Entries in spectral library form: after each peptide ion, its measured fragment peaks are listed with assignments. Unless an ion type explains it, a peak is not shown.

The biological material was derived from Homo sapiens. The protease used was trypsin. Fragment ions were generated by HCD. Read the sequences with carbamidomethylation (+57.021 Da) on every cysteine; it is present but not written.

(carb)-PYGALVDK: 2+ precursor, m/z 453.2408
```
113.071 : 100 = a1
129.102 : 16 = y1-H2O
130.086 : 12 = y1-NH3
136.076 : 11 = imm Y
141.066 : 80 = b1
147.113 : 26 = y1
157.134 : 3 = internal AL-CO
185.129 : 5 = internal AL
185.165 : 5 = internal LV-CO
213.160 : 3 = internal LV
221.092 : 8 = internal YG
242.150 : 42 = internal GAL
244.129 : 9 = y2-H2O
245.114 : 3 = y2-NH3
262.140 : 63 = y2
276.135 : 7 = a2
292.130 : 36 = internal YGA
304.130 : 12 = b2
328.187 : 8 = internal LVD
341.219 : 11 = internal GALV
361.151 : 20 = b3
361.208 : 44 = y3
405.213 : 17 = internal YGAL
432.187 : 8 = b4
474.293 : 18 = y4
545.330 : 15 = y5
602.351 : 67 = y6
765.415 : 43 = y7
```
Conf.: near certain

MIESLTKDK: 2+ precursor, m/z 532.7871
```
104.053 : 17 = imm M
129.102 : 10 = y1-H2O
130.086 : 2 = y1-NH3
147.113 : 4 = y1
215.139 : 3 = internal LT
217.137 : 100 = a2
230.150 : 6 = internal TK
243.134 : 4 = internal IE
244.130 : 1 = y2-H2O
245.132 : 21 = b2
262.140 : 5 = y2
312.154 : 2 = internal IES-H2O
330.167 : 1 = internal IES
372.224 : 1 = y3-H2O
374.173 : 4 = b3
390.234 : 6 = y3
401.718 : 5 = y7-H2O^2+
410.725 : 2 = y7^2+
431.214 : 2 = internal ESLT
458.261 : 1 = y8-H2O^2+
461.207 : 1 = b4
467.266 : 7 = y8^2+
473.270 : 1 = y4-H2O
491.282 : 10 = y4
604.365 : 5 = y5
673.387 : 2 = y6-H2O
691.397 : 23 = y6
802.430 : 12 = y7-H2O
820.440 : 64 = y7
918.462 : 2 = b8
933.525 : 14 = y8
```
Conf.: near certain

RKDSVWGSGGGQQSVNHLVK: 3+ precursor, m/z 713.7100
```
101.071 : 37 = imm Q
110.072 : 63 = imm H
115.051 : 9 = internal GG
129.102 : 100 = y1-H2O
130.086 : 40 = y1-NH3
147.113 : 56 = y1
159.092 : 70 = imm W
186.087 : 16 = internal GQ
246.181 : 23 = y2
251.150 : 13 = internal HL
252.111 : 10 = internal NH
359.266 : 12 = y3
365.192 : 13 = internal NHL
400.231 : 21 = b3
415.218 : 11 = b7^2+
438.210 : 11 = internal SVNH
464.262 : 14 = internal VNHL
469.248 : 9 = b4-H2O
496.325 : 13 = y4
544.273 : 10 = b11^2+
586.334 : 30 = b5
608.298 : 14 = b12^2+
610.367 : 21 = y5
709.439 : 13 = y6
744.416 : 18 = a6
772.411 : 27 = b6
796.467 : 44 = y7
822.401 : 10 = b16^2+
829.433 : 21 = b7
907.503 : 27 = y8-NH3
916.451 : 10 = b8
924.533 : 14 = y8
973.485 : 11 = b9
1030.510 : 15 = b10
1087.525 : 18 = b11
```
Conf.: near certain